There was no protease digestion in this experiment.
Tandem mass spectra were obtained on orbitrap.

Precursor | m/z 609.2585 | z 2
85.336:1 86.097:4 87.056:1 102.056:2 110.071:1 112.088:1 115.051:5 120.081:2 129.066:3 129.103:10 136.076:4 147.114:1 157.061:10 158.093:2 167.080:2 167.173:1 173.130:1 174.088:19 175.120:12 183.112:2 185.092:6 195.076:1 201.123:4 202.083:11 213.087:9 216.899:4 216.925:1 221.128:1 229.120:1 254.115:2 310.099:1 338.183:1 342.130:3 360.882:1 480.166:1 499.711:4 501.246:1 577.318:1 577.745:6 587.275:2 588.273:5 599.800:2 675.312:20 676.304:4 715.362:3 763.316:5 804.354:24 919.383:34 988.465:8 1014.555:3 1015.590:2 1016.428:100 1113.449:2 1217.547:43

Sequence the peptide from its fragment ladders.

At charge 2+, a precursor m/z of 609.2585 gives a neutral mass of 1216.502 Da.

y series, reading in from the C-terminus, initial value water plus a proton (19.018):
y1 175.120: +156.102 = R
y2 338.183: +163.063 = Y
y3 501.246: +163.063 = Y
y4 588.273: +87.027 = S
y5 675.312: +87.039 = S
y6 804.354: +129.042 = E
y7 919.383: +115.029 = D
y8 1016.428: +97.045 = P
Taking the last y ion from MH+ leaves 201.08 = a gap consistent with N + S

Reading, N- to C-terminus: <201.08>PDESSYYR (unresolved stretches are given as masses).

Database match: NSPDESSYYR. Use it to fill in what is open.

201.08 Da is NS, whose residues add up to 201.075.
Peptide mass: 1216.500 Da (calculated).

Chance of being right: 99%
What each peak is: 175.120 y1 +R, 338.183 y2 +Y, 501.246 y3 +Y, 588.273 y4 +S, 675.312 y5 +S, 804.354 y6 +E, 919.383 y7 +D, 1016.428 y8 +P, 202.083 b2 +NS, 158.093 y1-NH3, 499.711 y8-H2O 2+, 87.056 a1, 174.088 a2, 167.080 internal SP-H2O, 185.092 internal SP, 213.087 internal PD, 342.130 internal PDE, 102.056 imm(E), 112.088 imm(R-NH3), 136.076 imm(Y)